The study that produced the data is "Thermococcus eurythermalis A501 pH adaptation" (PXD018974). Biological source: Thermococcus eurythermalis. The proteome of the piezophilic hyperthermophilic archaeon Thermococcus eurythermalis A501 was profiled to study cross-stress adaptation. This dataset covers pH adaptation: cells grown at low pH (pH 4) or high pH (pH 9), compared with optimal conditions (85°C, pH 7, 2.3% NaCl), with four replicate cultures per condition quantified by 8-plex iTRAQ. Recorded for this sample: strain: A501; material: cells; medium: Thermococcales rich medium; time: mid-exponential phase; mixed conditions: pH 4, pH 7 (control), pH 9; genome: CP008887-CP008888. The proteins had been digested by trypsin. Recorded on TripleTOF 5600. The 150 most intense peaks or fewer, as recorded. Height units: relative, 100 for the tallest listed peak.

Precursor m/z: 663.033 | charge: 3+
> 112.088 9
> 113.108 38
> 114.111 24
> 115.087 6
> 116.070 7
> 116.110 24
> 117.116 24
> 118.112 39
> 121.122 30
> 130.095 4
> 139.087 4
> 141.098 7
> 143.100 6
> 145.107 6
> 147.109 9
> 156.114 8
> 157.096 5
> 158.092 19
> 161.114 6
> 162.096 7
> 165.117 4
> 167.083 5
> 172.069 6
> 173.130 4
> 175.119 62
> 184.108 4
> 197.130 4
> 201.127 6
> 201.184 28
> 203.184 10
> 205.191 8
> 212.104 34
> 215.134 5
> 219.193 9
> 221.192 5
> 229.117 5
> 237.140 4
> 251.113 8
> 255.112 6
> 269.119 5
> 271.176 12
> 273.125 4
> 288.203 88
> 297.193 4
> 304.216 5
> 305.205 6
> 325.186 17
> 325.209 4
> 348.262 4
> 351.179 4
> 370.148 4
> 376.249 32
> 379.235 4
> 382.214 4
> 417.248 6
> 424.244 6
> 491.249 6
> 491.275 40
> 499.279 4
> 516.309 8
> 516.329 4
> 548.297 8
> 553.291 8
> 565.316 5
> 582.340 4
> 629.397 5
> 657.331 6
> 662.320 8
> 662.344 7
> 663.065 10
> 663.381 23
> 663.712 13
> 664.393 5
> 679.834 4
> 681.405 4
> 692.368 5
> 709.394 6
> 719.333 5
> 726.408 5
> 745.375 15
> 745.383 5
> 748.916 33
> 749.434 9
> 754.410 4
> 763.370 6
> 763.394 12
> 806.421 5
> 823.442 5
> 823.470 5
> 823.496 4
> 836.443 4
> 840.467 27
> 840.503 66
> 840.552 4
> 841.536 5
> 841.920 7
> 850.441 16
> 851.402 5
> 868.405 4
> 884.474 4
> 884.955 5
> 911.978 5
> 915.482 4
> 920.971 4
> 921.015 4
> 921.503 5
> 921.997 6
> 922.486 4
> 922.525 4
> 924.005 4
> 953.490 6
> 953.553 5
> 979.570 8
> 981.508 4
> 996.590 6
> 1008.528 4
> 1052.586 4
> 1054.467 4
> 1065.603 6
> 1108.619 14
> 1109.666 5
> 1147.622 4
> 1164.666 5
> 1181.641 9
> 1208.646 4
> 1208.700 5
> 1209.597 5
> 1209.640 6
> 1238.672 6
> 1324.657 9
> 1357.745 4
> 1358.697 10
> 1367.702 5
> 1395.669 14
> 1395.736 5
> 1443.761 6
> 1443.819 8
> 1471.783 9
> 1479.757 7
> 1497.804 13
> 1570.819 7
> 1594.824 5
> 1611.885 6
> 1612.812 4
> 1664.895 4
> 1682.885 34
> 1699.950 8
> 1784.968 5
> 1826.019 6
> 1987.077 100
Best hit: [iTRAQ8plex]-ADGNTVERPNIVELR 0.99
Chemical formula: C77[13C]7H143N26[15N]O28; Share of listed intensity explained: 61%; Backbone bonds with an ion: 11 of 14; From protein: glycogen phosphorylase (TEU_05825, A0A097QTT7); Precursor neutral mass: 1986.077 Da; Residues whose order the peaks leave open: N4-T5, V6-E7, P9-N10
Matched peaks:
| m/z | ion |
|---|---|
| 112.088 | R-17 immonium |
| 113.108 | tag reporter |
| 114.111 | tag reporter |
| 116.110 | tag reporter |
| 117.116 | tag reporter |
| 118.112 | tag reporter |
| 121.122 | tag reporter |
| 158.092 | y1-17 |
| 172.069 | internal GN |
| 173.130 | internal TV-28 |
| 175.119 | y1 |
| 184.108 | internal PN-28 |
| 201.127 | internal TV |
| 212.104 | internal PN |
| 229.117 | internal VE |
| 255.112 | internal GNT-18 |
| 271.176 | y2-17 |
| 273.125 | internal GNT |
| 288.203 | y2 |
| 325.186 | internal PNI |
| 348.262 | a1 |
| 376.249 | b1 |
| 417.248 | y3 |
| 491.275 | b2 |
| 499.279 | y4-17 |
| 516.309 | y4 |
| 548.297 | b3 |
| 553.291 | internal PNIVE |
| 565.316 | b8-18(2+) |
| 629.397 | y5 |
| 679.834 | b10(2+) |
| 726.408 | y6-17 |
| 745.375 | b5-18 |
| 748.916 | y13(2+) |
| 763.394 | b5 |
| 806.421 | y14(2+) |
| 823.470 | y7-17 |
| 840.503 | y7 |
| 841.920 | b13-17(2+) |
| 850.441 | b13(2+) |
| 979.570 | y8-17 |
| 996.590 | y8 |
| 1108.619 | y9-17 |
| 1147.622 | b8 |
| 1358.697 | b10 |
| 1471.783 | b11 |
| 1479.757 | y13-17 |
| 1570.819 | b12 |
| 1594.824 | y14-17 |
| 1611.885 | y14 |
| 1682.885 | b13-17 |
| 1987.077 | precursor |